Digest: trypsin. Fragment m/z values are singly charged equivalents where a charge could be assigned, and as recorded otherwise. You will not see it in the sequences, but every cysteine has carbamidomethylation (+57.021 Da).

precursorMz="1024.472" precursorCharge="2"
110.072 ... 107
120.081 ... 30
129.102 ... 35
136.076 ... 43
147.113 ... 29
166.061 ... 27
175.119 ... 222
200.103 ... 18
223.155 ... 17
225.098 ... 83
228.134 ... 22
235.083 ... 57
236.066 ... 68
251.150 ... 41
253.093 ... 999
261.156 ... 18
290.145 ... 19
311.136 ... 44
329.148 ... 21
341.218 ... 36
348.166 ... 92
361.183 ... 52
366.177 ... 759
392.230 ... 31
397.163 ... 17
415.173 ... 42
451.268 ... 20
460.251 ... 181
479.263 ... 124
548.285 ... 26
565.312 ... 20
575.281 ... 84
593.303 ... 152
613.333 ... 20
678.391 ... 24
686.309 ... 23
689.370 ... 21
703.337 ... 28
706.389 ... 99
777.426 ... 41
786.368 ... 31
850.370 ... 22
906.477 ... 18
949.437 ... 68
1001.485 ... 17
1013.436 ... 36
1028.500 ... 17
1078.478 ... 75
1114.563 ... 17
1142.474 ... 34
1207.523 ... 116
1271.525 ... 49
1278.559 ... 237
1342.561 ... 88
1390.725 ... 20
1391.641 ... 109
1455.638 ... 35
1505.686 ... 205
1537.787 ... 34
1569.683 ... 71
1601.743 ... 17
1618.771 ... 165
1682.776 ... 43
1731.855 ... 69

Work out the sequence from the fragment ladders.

Precursor m/z 1024.472 at 2+ works out to 2046.929 Da neutral mass.

y series, read from the C-terminus, starting from water plus a proton (19.018):
y1 175.119: +156.101 = R
y2 290.145: +115.026 = D
y3 361.183: +71.038 = A
y4 460.251: +99.068 = V
y5 575.281: +115.030 = D
y6 703.337: +128.056 = Q
y7 850.370: +147.033 = M(+15.99)
y8 1013.436: +163.066 = Y
y9 1142.474: +129.038 = E
y10 1271.525: +129.051 = E
y11 1342.561: +71.036 = A
y12 1455.638: +113.077 = L/I
y13 1569.683: +114.045 = N
y14 1682.776: +113.093 = L/I
The whole peptide (MH+) lies 365.16 above the last y ion, matching an open gap

b-ion ladder, read starting at the N-terminus, from a single proton (1.007):
b2 253.093: +252.086 = perhaps D + H (order unknown)
b3 366.177: +113.084 = L/I
b4 479.263: +113.086 = L/I
b5 593.303: +114.040 = N
b6 706.389: +113.086 = L/I
b7 777.426: +71.037 = A
b8 906.477: +129.051 = E

Reading, N- to C-terminus: [252.086]LLNLAEEYM[Oxidation]QDVADR (unresolved stretches are given as masses). Leu and Ile weigh the same, so both are written L.

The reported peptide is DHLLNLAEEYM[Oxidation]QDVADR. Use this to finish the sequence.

The gap of 252.086 is DH, calculated 252.086.
Whole peptide: calculated 2046.932 Da, measured 2046.929.

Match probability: 99%
Peak assignments:
110.072  Imm-H
136.076  Imm-Y
175.119  y1
223.155  HL-CO internal
225.098  a2
228.134  LN internal
235.083  b2-H2O
251.150  HL internal
253.093  b2
290.145  y2
341.218  LLN internal
348.166  b3-H2O
361.183  y3
366.177  b3
451.268  a4
460.251  y4
479.263  b4
565.312  a5
575.281  y5
593.303  b5
678.391  a6
686.309  y6-NH3
703.337  y6
706.389  b6
777.426  b7
850.370  y7
906.477  b8
949.437  y8-CH4SO
1013.436  y8
1078.478  y9-CH4SO
1142.474  y9
1207.523  y10-CH4SO
1271.525  y10
1278.559  y11-CH4SO
1342.561  y11
1391.641  y12-CH4SO
1455.638  y12
1505.686  y13-CH4SO
1569.683  y13
1618.771  y14-CH4SO
1682.776  y14
1731.855  y15-CH4SO